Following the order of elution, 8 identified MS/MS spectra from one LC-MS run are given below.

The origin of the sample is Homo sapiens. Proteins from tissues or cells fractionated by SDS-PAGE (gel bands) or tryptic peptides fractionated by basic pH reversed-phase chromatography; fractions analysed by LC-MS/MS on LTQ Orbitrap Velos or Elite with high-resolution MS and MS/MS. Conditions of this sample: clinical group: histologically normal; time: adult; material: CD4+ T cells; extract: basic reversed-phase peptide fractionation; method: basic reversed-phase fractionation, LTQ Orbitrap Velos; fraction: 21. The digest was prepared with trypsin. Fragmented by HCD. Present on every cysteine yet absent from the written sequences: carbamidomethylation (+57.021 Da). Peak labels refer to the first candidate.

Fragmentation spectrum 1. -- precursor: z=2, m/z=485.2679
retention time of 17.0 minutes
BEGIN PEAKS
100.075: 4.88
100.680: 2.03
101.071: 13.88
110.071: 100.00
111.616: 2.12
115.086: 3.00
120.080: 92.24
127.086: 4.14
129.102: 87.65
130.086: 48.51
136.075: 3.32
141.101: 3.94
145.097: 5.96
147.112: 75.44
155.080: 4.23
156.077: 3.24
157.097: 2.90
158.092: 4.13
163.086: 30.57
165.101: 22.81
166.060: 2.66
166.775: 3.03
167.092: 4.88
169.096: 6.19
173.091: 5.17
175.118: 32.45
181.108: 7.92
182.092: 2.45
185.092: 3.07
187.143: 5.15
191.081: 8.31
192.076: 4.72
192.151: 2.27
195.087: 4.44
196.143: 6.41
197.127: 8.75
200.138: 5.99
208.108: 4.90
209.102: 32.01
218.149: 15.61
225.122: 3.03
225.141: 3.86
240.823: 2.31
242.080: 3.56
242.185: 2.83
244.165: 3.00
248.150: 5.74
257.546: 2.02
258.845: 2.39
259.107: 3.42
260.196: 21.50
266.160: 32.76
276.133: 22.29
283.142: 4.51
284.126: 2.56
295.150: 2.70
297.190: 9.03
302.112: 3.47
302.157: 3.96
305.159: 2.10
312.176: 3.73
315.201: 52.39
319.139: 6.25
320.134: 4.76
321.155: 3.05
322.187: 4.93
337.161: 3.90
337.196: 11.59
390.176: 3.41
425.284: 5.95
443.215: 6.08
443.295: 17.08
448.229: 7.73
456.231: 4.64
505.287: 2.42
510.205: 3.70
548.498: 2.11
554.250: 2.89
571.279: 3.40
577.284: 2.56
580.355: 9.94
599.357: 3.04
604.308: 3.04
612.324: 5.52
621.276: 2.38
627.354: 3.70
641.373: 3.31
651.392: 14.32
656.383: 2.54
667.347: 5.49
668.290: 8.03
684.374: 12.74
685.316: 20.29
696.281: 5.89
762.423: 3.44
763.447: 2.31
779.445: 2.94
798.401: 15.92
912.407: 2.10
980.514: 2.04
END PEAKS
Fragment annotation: 101.071 (Q immonium) | 110.071 (H immonium) | 120.080 (F immonium) | 129.102 (y1-H2O) | 130.086 (y1-NH3) | 141.101 (int. PA-CO) | 147.112 (y1) | 163.086 (a1) | 169.096 (int. PA) | 181.108 (int. AH-CO) | 191.081 (b1) | 200.138 (y2-H2O) | 209.102 (int. AH) | 218.149 (y2) | 266.160 (int. HK) | 297.190 (y3-H2O) | 302.112 (b2-NH3) | 315.201 (y3) | 319.139 (b2) | 337.161 (int. QAH) | 337.196 (int. AHK) | 390.176 (b3) | 425.284 (y4-H2O) | 443.295 (y4) | 510.205 (b4-NH3) | 580.355 (y5) | 651.392 (y6) | 762.423 (y7-NH3) | 779.445 (y7)
Leading candidate: (+43.01)-FQAHKPAK
Assignment confidence: 99%
Chemical formula: C44H68N14O11
Share of listed intensity explained: 64%
Bonds covered: 7 of 7

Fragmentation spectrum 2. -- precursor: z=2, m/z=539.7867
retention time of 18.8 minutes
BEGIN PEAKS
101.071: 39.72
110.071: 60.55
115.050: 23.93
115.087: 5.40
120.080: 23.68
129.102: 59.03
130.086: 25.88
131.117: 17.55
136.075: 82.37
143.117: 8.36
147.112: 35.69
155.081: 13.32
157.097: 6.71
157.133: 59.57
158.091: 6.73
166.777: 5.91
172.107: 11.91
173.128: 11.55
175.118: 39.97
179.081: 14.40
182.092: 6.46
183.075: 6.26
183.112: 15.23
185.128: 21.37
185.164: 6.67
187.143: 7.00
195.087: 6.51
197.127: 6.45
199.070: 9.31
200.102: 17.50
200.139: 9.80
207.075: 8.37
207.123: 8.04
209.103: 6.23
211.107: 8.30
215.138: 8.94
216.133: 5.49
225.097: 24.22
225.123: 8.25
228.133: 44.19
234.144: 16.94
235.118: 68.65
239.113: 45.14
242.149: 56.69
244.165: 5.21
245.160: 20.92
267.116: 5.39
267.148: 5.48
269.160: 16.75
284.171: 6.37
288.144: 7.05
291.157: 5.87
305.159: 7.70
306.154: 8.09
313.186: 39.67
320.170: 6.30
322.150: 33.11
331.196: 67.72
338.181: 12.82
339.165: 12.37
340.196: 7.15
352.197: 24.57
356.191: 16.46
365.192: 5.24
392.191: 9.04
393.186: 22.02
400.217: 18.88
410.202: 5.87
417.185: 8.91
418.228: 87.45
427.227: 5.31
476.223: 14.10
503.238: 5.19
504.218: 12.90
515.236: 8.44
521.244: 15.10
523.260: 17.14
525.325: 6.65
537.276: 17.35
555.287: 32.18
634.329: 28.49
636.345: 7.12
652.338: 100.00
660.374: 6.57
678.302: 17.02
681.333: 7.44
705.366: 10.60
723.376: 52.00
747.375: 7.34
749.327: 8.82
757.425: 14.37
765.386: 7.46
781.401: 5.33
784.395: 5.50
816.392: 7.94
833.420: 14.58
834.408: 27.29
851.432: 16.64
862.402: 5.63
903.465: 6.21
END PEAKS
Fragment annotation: 101.071 (Q immonium) | 110.071 (H immonium) | 115.050 (b1) | 129.102 (y1-H2O) | 130.086 (y1-NH3) | 147.112 (y1) | 172.107 (int. QA-CO) | 200.102 (int. QA) | 200.139 (a2) | 207.123 (int. PH-CO) | 216.133 (y2-H2O) | 225.097 (int. HS) | 228.133 (b2) | 234.144 (y2) | 235.118 (int. PH) | 242.149 (int. LQ) | 306.154 (int. APH) | 313.186 (y3-H2O) | 322.150 (int. PHS) | 331.196 (y3) | 338.181 (b3-H2O) | 339.165 (b3-NH3) | 356.191 (b3) | 393.186 (int. APHS) | 400.217 (y4-H2O) | 410.202 (b4-NH3) | 418.228 (y4) | 427.227 (b4) | 537.276 (y5-H2O) | 555.287 (y5) | 634.329 (y6-H2O) | 652.338 (y6) | 705.366 (y7-H2O) | 723.376 (y7) | 833.420 (y8-H2O) | 834.408 (y8-NH3) | 851.432 (y8)
Leading candidate: (+43.01)-ALQAPHSPSK
Assignment confidence: 99%
Chemical formula: C46H75N15O15
Share of listed intensity explained: 59%
Bonds covered: 9 of 9

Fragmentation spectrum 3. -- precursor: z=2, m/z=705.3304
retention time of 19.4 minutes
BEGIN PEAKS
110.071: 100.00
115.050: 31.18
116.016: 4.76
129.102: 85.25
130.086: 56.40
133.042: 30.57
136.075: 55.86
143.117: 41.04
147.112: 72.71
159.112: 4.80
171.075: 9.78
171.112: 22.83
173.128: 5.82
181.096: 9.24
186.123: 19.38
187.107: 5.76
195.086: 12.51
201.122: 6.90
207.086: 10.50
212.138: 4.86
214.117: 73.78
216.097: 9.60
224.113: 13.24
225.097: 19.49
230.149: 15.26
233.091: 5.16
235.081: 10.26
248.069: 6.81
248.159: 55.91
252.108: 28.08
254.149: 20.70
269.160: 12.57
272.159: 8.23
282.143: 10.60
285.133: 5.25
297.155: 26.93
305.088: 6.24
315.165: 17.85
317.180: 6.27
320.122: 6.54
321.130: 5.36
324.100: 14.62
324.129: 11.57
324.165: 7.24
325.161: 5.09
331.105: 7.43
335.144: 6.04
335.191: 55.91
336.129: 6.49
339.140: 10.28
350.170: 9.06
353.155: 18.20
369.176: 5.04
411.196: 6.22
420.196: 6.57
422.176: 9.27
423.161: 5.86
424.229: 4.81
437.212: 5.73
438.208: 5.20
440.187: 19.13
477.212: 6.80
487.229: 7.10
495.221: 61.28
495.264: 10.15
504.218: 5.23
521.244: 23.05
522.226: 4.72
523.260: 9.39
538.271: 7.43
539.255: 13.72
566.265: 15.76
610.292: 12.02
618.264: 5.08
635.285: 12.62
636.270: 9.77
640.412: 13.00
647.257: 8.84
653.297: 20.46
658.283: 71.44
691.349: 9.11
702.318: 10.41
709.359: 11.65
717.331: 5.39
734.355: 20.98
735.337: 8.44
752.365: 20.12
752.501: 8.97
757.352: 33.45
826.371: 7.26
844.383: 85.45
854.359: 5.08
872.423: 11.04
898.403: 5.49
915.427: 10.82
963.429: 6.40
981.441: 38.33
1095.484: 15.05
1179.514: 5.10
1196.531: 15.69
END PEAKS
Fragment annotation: 110.071 (H immonium) | 115.050 (b1) | 129.102 (y1-H2O) | 130.086 (y1-NH3) | 133.042 (C(cam) immonium) | 136.075 (Y immonium) | 147.112 (y1) | 159.112 (int. SV-CO) | 173.128 (int. VT-CO) | 186.123 (a2) | 187.107 (int. SV) | 201.122 (int. VT) | 207.086 (int. HS-H2O) | 214.117 (b2) | 216.097 (int. TN) | 224.113 (int. NH-CO) | 225.097 (int. HS) | 230.149 (y2-H2O) | 248.069 (int. CS) | 248.159 (y2) | 252.108 (int. NH) | 297.155 (b3-H2O) | 315.165 (b3) | 317.180 (y3-H2O) | 321.130 (int. NHS-H2O) | 324.100 (int. YC) | 324.165 (int. HSV) | 335.144 (int. TNH-H2O) | 335.191 (y3) | 339.140 (int. NHS) | 350.170 (int. SVY) | 353.155 (int. TNH) | 411.196 (b4-H2O) | 438.208 (int. NHSV) | 440.187 (int. TNHS) | 477.212 (y4-H2O) | 487.229 (int. HSVY) | 495.221 (y4) | 538.271 (a5) | 566.265 (b5) | 635.285 (b6-H2O) | 636.270 (b6-NH3) | 653.297 (b6) | 658.283 (y5) | 734.355 (b7-H2O) | 735.337 (b7-NH3) | 752.365 (b7) | 757.352 (y6) | 826.371 (y7-H2O) | 844.383 (y7) | 898.403 (b8-NH3) | 915.427 (b8) | 963.429 (y8-H2O) | 981.441 (y8) | 1095.484 (y9) | 1179.514 (y10-NH3) | 1196.531 (y10)
Leading candidate: (+43.01)-AVTNHSVYCSTK
Assignment confidence: 99%
Chemical formula: C58H92N18O21S
Share of listed intensity explained: 77%
Bonds covered: 11 of 11

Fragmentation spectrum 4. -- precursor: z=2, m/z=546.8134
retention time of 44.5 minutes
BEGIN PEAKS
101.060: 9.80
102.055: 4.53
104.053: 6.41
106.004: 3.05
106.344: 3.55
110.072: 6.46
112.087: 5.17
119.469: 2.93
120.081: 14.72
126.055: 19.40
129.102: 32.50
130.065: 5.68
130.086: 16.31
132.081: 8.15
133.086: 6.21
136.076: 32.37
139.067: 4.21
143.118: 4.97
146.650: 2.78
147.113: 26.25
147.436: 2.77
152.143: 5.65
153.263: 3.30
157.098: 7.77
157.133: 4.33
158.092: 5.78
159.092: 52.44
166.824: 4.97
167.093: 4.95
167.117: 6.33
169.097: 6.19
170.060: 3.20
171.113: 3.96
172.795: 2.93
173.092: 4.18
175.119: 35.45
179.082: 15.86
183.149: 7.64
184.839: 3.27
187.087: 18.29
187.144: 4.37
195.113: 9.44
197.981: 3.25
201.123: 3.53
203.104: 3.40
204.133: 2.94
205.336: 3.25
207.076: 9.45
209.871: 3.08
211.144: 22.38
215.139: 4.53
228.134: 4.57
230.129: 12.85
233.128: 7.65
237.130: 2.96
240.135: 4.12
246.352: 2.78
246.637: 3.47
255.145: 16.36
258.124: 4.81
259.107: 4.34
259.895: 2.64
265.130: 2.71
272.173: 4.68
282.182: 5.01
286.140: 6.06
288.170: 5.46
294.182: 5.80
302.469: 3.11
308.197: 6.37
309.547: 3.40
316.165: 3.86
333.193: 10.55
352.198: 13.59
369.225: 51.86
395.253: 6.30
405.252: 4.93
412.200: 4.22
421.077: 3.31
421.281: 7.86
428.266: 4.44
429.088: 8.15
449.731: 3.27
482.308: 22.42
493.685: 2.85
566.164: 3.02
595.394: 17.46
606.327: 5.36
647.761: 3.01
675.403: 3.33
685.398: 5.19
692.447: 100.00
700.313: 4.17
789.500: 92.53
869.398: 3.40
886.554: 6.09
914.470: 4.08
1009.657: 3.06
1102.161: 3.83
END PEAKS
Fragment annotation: 112.087 (R-NH3 immonium) | 136.076 (Y immonium) | 158.092 (y1-NH3) | 167.117 (int. PP-CO) | 175.119 (y1) | 179.082 (a1) | 183.149 (int. PL-CO) | 195.113 (int. PP) | 207.076 (b1) | 211.144 (int. PL) | 255.145 (y2-NH3) | 272.173 (y2) | 308.197 (int. PPL) | 352.198 (y3-NH3) | 369.225 (y3) | 395.253 (y7^2+) | 405.252 (int. PPPL) | 421.281 (int. PPLI) | 482.308 (y4) | 595.394 (y5) | 692.447 (y6) | 789.500 (y7) | 886.554 (y8)
Leading candidate: (+43.01)-YPPPLIPPR
Assignment confidence: 99%
Chemical formula: C53H81N13O12
Share of listed intensity explained: 50%
Bonds covered: 8 of 8

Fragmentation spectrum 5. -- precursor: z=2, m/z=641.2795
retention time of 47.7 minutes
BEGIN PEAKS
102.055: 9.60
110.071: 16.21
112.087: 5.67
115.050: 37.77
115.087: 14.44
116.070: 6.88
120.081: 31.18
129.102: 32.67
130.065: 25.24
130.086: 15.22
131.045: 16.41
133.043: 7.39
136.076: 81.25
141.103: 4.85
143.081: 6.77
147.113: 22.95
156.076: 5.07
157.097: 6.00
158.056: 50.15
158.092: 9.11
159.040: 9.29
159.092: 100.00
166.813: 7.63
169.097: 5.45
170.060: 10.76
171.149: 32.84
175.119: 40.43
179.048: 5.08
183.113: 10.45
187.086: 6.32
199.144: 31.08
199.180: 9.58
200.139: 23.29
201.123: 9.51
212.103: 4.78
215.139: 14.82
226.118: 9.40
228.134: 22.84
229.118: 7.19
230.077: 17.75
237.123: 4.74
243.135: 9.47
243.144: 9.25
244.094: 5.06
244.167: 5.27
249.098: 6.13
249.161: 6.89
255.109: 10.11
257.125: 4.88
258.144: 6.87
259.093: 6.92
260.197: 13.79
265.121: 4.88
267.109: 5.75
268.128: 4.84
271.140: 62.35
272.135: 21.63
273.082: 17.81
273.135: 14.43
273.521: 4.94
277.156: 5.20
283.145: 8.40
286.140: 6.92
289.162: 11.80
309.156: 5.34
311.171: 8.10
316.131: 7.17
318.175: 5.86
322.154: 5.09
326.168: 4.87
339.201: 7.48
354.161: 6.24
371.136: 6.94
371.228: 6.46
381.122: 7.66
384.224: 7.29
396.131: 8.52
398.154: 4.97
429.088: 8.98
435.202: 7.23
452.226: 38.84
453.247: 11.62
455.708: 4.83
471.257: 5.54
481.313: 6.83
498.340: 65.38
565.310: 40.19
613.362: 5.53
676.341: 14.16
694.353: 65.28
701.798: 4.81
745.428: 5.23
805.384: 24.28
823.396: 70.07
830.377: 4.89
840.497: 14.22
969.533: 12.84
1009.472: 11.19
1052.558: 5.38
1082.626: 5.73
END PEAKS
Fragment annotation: 102.055 (E immonium) | 112.087 (R-NH3 immonium) | 131.045 (a1) | 136.076 (Y immonium) | 158.092 (y1-NH3) | 159.040 (b1) | 159.092 (W immonium) | 175.119 (y1) | 272.135 (y2-NH3) | 273.082 (b2) | 289.162 (y2) | 435.202 (y3-NH3) | 452.226 (y3) | 565.310 (y4) | 676.341 (y5-H2O) | 694.353 (y5) | 805.384 (y6-H2O) | 823.396 (y6) | 1009.472 (y7)
Leading candidate: (+43.01)-DNWEELYNR
Assignment confidence: 99%
Chemical formula: C55H76N16O20
Share of listed intensity explained: 38%
Bonds covered: 8 of 8

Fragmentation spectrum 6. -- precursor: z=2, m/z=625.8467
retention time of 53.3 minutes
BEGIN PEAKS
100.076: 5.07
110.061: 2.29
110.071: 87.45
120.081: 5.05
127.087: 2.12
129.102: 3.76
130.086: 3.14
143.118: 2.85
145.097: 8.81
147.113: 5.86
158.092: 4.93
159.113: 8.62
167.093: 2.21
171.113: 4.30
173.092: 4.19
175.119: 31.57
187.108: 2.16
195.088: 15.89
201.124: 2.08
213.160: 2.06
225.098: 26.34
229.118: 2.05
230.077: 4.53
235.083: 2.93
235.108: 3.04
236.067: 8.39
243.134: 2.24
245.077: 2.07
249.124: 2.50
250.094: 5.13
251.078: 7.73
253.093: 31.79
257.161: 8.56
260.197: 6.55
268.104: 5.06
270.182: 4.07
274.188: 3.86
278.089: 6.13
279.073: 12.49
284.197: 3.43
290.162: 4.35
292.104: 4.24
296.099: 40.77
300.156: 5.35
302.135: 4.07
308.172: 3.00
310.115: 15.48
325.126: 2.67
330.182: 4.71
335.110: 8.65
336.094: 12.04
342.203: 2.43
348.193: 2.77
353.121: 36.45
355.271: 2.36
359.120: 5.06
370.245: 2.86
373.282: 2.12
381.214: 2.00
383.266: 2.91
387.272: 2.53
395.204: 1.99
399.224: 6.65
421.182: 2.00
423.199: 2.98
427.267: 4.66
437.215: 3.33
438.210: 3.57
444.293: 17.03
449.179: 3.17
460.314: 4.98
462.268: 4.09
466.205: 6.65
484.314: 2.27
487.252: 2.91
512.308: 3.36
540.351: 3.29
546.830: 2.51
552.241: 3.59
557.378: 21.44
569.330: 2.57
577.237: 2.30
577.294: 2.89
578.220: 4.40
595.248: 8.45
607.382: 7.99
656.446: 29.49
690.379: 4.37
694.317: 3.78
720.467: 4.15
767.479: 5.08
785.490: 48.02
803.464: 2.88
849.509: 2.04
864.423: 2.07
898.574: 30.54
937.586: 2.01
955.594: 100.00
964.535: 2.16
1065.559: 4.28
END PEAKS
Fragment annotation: 110.071 (H immonium) | 143.118 (int. GL-CO) | 158.092 (y1-NH3) | 167.093 (int. HG-CO) | 171.113 (int. GL) | 175.119 (y1) | 195.088 (int. HG) | 201.124 (int. EV-CO) | 213.160 (int. VL) | 229.118 (int. EV) | 243.134 (int. LE) | 257.161 (y2-NH3) | 268.104 (a2) | 270.182 (int. VLG) | 274.188 (y2) | 278.089 (b2-H2O) | 284.197 (int. LGL) | 296.099 (b2) | 300.156 (int. GLE) | 308.172 (int. HGL) | 325.126 (a3) | 335.110 (b3-H2O) | 342.203 (int. LEV) | 353.121 (b3) | 370.245 (y3-NH3) | 383.266 (int. VLGL) | 387.272 (y3) | 399.224 (int. GLEV) | 427.267 (y4-NH3) | 437.215 (int. HGLE) | 438.210 (a4) | 444.293 (y4) | 466.205 (b4) | 540.351 (y5-NH3) | 546.830 (y10^2+) | 557.378 (y5) | 577.237 (b5-H2O) | 595.248 (b5) | 656.446 (y6) | 694.317 (b6) | 767.479 (y7-H2O) | 785.490 (y7) | 864.423 (b8) | 898.574 (y8) | 937.586 (y9-H2O) | 955.594 (y9)
Leading candidate: (+43.01)-DHGLEVLGLVR
Assignment confidence: 99%
Chemical formula: C54H91N17O17
Share of listed intensity explained: 67%
Bonds covered: 10 of 10

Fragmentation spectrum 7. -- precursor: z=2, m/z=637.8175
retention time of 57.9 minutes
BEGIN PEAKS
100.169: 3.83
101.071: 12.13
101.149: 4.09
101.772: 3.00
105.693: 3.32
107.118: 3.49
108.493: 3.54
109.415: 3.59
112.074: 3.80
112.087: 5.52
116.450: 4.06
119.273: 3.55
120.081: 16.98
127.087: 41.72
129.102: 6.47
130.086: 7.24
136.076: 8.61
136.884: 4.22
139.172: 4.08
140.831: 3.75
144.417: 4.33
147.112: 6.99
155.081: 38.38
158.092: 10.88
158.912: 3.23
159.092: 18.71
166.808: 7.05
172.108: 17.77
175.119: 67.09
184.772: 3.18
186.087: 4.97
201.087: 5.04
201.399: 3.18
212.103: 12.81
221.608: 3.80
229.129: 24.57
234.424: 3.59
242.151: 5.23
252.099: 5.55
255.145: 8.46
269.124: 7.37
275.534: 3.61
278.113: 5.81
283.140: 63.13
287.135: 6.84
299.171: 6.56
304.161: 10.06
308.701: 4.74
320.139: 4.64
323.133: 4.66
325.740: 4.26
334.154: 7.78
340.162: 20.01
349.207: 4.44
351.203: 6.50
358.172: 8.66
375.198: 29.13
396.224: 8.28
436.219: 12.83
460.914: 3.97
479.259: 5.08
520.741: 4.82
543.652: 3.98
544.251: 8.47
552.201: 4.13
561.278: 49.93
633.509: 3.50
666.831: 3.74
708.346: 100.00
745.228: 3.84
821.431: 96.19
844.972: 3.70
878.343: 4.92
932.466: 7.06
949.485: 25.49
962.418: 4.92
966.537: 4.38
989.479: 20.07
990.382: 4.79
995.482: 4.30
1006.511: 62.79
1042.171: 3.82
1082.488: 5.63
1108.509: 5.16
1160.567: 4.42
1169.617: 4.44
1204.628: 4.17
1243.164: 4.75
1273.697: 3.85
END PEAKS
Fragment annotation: 101.071 (Q immonium) | 112.087 (R-NH3 immonium) | 120.081 (F immonium) | 127.087 (int. GP-CO) | 155.081 (int. GP) | 158.092 (y1-NH3) | 159.092 (W immonium) | 175.119 (y1) | 186.087 (int. GQ) | 201.087 (int. AE) | 212.103 (int. GPG) | 242.151 (int. QL) | 269.124 (b3) | 283.140 (int. PGQ) | 287.135 (y2-NH3) | 299.171 (int. GQL) | 304.161 (y2) | 334.154 (int. FW) | 340.162 (int. GPGQ) | 358.172 (y3-NH3) | 375.198 (y3) | 396.224 (int. PGQL) | 544.251 (y4-NH3) | 561.278 (y4) | 708.346 (y5) | 821.431 (y6) | 932.466 (y7-NH3) | 949.485 (y7) | 989.479 (y8-NH3) | 1006.511 (y8)
Leading candidate: (+43.01)-AGPGQLFWAER
Assignment confidence: 99%
Chemical formula: C58H83N17O16
Share of listed intensity explained: 71%
Bonds covered: 8 of 10

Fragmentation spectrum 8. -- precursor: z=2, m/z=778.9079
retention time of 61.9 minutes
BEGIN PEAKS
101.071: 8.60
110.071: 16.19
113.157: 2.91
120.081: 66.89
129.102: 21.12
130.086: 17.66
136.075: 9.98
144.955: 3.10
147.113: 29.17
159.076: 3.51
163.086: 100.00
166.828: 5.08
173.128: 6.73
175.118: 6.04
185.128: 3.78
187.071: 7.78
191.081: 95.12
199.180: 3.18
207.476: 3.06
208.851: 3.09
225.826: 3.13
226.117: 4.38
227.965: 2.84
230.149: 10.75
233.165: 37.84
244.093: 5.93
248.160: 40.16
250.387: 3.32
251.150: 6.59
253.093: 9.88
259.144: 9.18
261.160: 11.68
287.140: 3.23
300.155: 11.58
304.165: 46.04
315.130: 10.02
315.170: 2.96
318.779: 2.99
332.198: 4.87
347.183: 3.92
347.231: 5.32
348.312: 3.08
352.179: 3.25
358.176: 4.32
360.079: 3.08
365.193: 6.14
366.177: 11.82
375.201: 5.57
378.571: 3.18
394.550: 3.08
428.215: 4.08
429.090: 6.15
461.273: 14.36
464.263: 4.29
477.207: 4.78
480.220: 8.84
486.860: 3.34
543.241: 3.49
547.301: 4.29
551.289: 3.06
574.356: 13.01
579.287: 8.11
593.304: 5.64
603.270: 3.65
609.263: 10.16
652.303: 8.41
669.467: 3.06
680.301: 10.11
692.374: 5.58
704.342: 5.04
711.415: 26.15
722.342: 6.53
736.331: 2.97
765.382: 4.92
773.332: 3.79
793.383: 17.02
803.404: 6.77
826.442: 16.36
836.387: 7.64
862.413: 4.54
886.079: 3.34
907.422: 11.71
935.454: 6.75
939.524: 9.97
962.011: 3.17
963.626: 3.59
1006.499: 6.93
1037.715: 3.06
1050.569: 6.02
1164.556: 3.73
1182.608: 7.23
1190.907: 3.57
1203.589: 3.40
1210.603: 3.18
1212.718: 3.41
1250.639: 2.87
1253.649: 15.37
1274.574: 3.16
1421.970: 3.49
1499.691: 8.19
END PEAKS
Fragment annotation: 101.071 (Q immonium) | 110.071 (H immonium) | 120.081 (F immonium) | 129.102 (y1-H2O) | 130.086 (y1-NH3) | 147.113 (y1) | 159.076 (int. AD-CO) | 163.086 (a1) | 185.128 (int. IA) | 187.071 (int. AD) | 191.081 (b1) | 230.149 (y2-H2O) | 244.093 (int. DQ) | 248.160 (y2) | 251.150 (int. HL) | 253.093 (int. DH) | 300.155 (int. IAD) | 304.165 (b2) | 315.130 (int. ADQ) | 347.231 (y3) | 365.193 (int. HLN) | 366.177 (int. LDH) | 375.201 (b3) | 428.215 (int. IADQ) | 461.273 (y4) | 464.263 (int. HLNV) | 480.220 (int. DHLN) | 574.356 (y5) | 711.415 (y6) | 826.442 (y7) | 939.524 (y8) | 1182.608 (y10) | 1253.649 (y11)
Leading candidate: (+43.01)-FIADQLDHLNVTK
Assignment confidence: 99%
Chemical formula: C69H109N19O22
Share of listed intensity explained: 64%
Bonds covered: 11 of 12